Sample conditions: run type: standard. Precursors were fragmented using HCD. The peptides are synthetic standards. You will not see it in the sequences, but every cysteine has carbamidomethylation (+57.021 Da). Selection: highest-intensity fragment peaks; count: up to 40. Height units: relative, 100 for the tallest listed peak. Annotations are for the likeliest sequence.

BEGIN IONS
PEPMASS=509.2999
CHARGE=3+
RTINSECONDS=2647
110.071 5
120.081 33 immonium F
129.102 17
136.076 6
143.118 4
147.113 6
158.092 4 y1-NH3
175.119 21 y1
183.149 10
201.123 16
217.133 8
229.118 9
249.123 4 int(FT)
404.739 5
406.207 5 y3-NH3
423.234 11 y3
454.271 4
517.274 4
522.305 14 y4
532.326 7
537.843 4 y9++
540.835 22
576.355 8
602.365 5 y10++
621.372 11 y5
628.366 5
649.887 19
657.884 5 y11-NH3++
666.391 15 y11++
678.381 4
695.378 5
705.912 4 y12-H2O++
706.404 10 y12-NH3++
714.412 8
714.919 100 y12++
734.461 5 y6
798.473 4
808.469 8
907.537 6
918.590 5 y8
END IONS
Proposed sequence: PPQERALLVVFTR
Assignment confidence: 99%
Theoretical neutral mass: 1524.8776 Da
Bonds covered: 10 of 12